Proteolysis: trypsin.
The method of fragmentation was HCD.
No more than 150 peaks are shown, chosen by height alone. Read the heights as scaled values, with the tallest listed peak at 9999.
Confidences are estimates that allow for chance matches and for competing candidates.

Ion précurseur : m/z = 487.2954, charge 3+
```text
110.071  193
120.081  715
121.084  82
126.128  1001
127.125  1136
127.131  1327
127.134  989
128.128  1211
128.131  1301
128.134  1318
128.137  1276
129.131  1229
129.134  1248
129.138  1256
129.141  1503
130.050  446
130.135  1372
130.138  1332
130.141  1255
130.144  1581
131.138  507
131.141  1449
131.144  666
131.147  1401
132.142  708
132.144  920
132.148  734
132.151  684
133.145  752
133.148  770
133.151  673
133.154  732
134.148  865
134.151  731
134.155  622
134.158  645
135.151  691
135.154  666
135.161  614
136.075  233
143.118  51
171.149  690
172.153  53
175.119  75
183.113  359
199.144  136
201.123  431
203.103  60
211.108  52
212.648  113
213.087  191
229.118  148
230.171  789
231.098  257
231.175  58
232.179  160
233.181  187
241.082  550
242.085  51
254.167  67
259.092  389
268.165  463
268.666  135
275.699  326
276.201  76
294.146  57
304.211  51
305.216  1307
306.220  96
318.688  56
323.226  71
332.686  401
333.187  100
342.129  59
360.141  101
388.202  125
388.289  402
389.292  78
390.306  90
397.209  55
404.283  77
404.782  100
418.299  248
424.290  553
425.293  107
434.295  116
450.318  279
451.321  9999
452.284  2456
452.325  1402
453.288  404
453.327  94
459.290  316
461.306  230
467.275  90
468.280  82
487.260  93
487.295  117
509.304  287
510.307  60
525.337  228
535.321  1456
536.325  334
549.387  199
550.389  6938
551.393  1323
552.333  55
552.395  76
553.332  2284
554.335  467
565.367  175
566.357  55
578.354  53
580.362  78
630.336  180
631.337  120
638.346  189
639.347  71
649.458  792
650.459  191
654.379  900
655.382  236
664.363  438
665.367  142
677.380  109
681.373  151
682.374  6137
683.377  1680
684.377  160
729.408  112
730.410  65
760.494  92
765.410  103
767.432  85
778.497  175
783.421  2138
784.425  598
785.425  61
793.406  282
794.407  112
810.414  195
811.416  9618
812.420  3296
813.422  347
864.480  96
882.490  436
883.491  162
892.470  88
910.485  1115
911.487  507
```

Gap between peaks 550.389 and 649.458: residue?
Between the peaks lies a gap of 99.069, matching valine (V), for which the residue mass is 99.068.

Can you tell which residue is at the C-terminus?
K, lysine.

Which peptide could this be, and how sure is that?
(+304.21)-FTEEVVK(+304.21)
Chance of being right: 0.99

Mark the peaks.
451.321: y1 +K(+304.21), 550.389: y2 +V, 275.699: y2^2, 649.458: y3 +V, 778.497: y4 +E, 452.284: b1 +(+304.21)-F, 553.332: b2 +T, 682.374: b3 +E, 811.416: b4 +E, 910.485: b5 +V, 434.295: y1-NH3, 760.494: y4-H2O, 535.321: b2-H2O, 664.363: b3-H2O, 793.406: b4-H2O, 892.470: b5-H2O, 424.290: a1, 525.337: a2, 654.379: a3, 783.421: a4, 882.490: a5, 487.295: precursor^3, 171.149: int(VV-CO), 199.144: int(VV), 201.123: int(EV-CO), 203.103: int(TE-CO), 211.108: int(EV-H2O), 213.087: int(TE-H2O), 229.118: int(EV), 231.098: int(TE), 241.082: int(EE-H2O), 259.092: int(EE), 342.129: int(TEE-H2O), 360.141: int(TEE), 120.081: imm. F, 305.216: intact tag, 126.128: tag reporter, 127.125: tag reporter, 127.131: tag reporter, 127.134: tag reporter, 128.128: tag reporter, 128.131: tag reporter, 128.134: tag reporter, 128.137: tag reporter, 129.131: tag reporter, 129.134: tag reporter, 129.138: tag reporter, 129.141: tag reporter, 130.135: tag reporter, 130.138: tag reporter, 130.141: tag reporter, 130.144: tag reporter, 131.138: tag reporter, 131.141: tag reporter, 131.144: tag reporter, 131.147: tag reporter, 132.142: tag reporter, 132.144: tag reporter, 132.148: tag reporter, 132.151: tag reporter, 133.145: tag reporter, 133.148: tag reporter, 133.151: tag reporter, 133.154: tag reporter, 134.148: tag reporter, 134.151: tag reporter, 134.155: tag reporter, 134.158: tag reporter, 135.151: tag reporter, 135.154: tag reporter, 135.161: tag reporter, 121.084: imm. F 13C, 172.153: int(VV-CO) 13C, 242.085: int(EE-H2O) 13C, 276.201: y2^2 13C, 306.220: intact tag 13C, 425.293: a1 13C, 452.325: y1 13C, 453.288: b1 13C, 453.327: y1 13C2, 536.325: b2-H2O 13C, 551.393: y2 13C, 552.395: y2 13C2, 554.335: b2 13C, 650.459: y3 13C, 655.382: a3 13C, 665.367: b3-H2O 13C, 683.377: b3 13C, 684.377: b3 13C2, 784.425: a4 13C, 785.425: a4 13C2, 794.407: b4-H2O 13C, 812.420: b4 13C, 813.422: b4 13C2, 883.491: a5 13C, 911.487: b5 13C